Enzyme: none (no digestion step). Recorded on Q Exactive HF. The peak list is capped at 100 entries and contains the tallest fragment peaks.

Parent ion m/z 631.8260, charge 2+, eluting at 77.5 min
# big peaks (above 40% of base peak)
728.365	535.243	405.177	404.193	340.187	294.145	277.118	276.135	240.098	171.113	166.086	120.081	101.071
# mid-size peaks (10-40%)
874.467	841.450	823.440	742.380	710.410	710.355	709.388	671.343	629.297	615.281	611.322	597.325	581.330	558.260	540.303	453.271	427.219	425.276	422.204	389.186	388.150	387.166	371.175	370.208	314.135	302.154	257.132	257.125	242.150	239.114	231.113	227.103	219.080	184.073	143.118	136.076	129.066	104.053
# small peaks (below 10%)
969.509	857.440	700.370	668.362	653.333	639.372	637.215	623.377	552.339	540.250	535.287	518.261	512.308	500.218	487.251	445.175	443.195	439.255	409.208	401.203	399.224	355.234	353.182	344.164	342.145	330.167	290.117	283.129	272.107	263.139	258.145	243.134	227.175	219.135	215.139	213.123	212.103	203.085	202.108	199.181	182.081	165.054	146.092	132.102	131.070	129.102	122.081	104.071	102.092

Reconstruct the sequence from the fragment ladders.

Neutral precursor mass: 1261.637 Da, from m/z 631.8260 at charge 2+.

y series from the C-terminal end, starting value H2O + H+ (19.018):
y1 166.086: +147.068 = F
y2 294.145: +128.059 = Q
y3 422.204: +128.059 = Q
y4 535.287: +113.083 = L/I
y(n) 874.467: +339.180 = a gap, not read here
Gap from the last y ion to MH+: 388.18 = a gap, not read here

Beginning at a proton (1.007), read the b ions from the N-terminus:
b2 171.113: +170.106 = a gap, perhaps A + V, or G + L/I
b3 302.154: +131.041 = M
b4 389.186: +87.032 = S
b6 615.281: +226.095 = a gap, perhaps E + P
b7 728.365: +113.084 = L/I
b8 841.450: +113.085 = L/I
b9 969.509: +128.059 = Q
What is left from the last b ion to MH+ less water: 275.13 = a gap, perhaps F + Q, or K + M(+15.99)

These steps get as far as [170.106]MS[226.095]LLQQF, leaving the gaps open. L stands for leucine or isoleucine, which have the same mass.

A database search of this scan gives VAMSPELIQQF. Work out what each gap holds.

VA weighs 170.106, for the gap of 170.106.
PE weighs 226.095, for the gap of 226.095.
Peptide mass: 1261.638 Da (calculated).

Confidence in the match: high
Peak annotations: y1 (166.09), y2-H2O (276.14), y2-NH3 (277.12), imm(F) (120.08), b2 (171.11), y3-H2O (404.19), y2 (294.15), int(PEL) (340.19), b7 (728.37), imm(Q) (101.07), y3-NH3 (405.18), imm(M) (104.05), a2 (143.12), int(QQ) (257.13), int(PE) (227.10), int(PELI) (453.27), int(IQ) (242.15), y3 (422.20), b8 (841.45), int(SPEL) (427.22), b4 (389.19), b3 (302.15), y7 (874.47), int(PELIQ) (581.33), b7-H2O (710.36), b6 (615.28), int(MS) (219.08), int(SPE) (314.14), b4-H2O (371.18), b8-H2O (823.44), int(IQQ) (370.21), int(PELIQQ) (709.39), y7-NH3 (857.44), int(AMS) (290.12), a7 (700.37), int(AM) (203.09), b9 (969.51), int(EL-CO) (215.14), int(LIQ) (355.23), y4-NH3 (518.26), int(MSPE) (445.18), int(EL) (243.13), int(LI) (227.18), y4 (535.29), int(LI-CO) (199.18), int(AMS-H2O) (272.11)